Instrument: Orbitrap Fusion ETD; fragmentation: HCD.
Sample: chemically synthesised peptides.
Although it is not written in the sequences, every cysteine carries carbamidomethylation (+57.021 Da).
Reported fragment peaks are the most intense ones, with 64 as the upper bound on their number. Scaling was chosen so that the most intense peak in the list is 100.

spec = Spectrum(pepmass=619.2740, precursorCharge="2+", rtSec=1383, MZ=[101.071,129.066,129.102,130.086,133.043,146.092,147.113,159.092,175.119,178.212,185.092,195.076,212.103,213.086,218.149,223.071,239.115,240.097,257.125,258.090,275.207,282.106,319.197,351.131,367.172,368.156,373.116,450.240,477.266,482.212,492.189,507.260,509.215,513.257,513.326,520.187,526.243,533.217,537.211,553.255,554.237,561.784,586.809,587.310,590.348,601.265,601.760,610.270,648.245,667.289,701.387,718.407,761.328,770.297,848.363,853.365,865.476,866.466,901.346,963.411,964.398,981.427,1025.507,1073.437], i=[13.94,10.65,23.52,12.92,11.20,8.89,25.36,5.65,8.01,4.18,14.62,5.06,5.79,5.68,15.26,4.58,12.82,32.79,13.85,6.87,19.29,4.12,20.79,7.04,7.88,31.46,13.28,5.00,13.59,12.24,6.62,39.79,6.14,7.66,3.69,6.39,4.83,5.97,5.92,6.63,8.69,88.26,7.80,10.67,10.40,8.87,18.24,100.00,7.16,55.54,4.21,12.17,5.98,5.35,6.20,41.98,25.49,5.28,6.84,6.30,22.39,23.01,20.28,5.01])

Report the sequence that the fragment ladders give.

The neutral mass calculated from the precursor m/z 619.2740 and charge 2+ is 1236.533 Da.

y ladder from the C-terminus, baseline water + proton = 19.018:
y1 147.113: +128.095 = K
y2 218.149: +71.036 = A
y3 319.197: +101.048 = T
y4 450.240: +131.043 = M
y5 507.260: +57.020 = G
y6 667.289: +160.029 = C(+57.02)
y7 853.365: +186.076 = W
y8 981.427: +128.062 = Q
Intact peptide (MH+) less the final y ion: 256.11 = a gap consistent with Q + Q

Partial sequence: [256.11 Da]QWCGMTAK.

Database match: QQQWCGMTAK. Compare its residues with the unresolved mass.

256.11 = QQ (calculated 256.117)
Total: 1236.538 Da calculated, 1236.533 Da from the precursor.

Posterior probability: 0.99
Annotated peaks: prec-H2O²⁺ 610.270, y6 667.289, y7 853.365, y5 507.260, b2-NH3 240.097, b3-NH3 368.156, y1 147.113, y1-H2O 129.102, y8 981.427, y8-NH3 964.398, y3 319.197, y2 218.149, a1 101.071, b2 257.125, y1-NH3 130.086, b2-H2O 239.115, y8-H2O²⁺ 482.212, C(cam) immonium 133.043, b4-NH3 554.237, b3-H2O 367.172, b7-H2O 901.346, b4-H2O 553.255, y8-H2O 963.411, W immonium 159.092, b6-H2O 770.297, b9-H2O 1073.437, y4 450.240